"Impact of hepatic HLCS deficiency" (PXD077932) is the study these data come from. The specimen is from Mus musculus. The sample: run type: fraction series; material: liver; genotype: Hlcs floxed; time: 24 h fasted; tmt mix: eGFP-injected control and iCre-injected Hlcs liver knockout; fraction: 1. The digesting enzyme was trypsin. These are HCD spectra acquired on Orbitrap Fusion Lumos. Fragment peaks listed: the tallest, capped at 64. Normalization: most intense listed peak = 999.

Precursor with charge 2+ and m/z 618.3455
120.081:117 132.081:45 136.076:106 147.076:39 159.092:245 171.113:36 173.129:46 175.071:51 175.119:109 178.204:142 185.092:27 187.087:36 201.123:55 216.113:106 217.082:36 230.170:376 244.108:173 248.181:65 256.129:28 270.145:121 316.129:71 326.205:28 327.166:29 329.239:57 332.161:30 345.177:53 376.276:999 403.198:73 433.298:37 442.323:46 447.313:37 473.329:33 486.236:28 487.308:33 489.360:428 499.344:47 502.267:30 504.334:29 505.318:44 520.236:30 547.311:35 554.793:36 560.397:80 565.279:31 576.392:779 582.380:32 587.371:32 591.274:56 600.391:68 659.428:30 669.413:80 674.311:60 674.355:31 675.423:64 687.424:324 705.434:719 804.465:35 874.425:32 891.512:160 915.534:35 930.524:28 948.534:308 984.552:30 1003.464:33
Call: SSLGWESLK(tmt) (99%)
Chemical formula: C53[13C]4H91N12[15N]O17
Error: +0.3 ppm
Bonds covered: 7 of 8
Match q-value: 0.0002
Source protein: Bifunctional polynucleotide phosphatase/kinase (Pnkp, Q9JLV6)
Observed mass: 1234.676 Da
Residues the ladder does not order: none
Labelled peaks: a2 (147.076), immonium W (159.092), int LG (171.113), int SL-CO (173.129), b2 (175.071), int SL (201.123), int GW-CO (216.113), int ES (217.082), whole tag (230.170), int GW (244.108), b3-H2O (270.145), int WE (316.129), b4-H2O (327.166), b4 (345.177), y1 (376.276), int LGWE (486.236), y2 (489.360), y3 (576.392), y4-H2O (687.424), y4 (705.434), y5 (891.512), y6-H2O (930.524), y6 (948.534)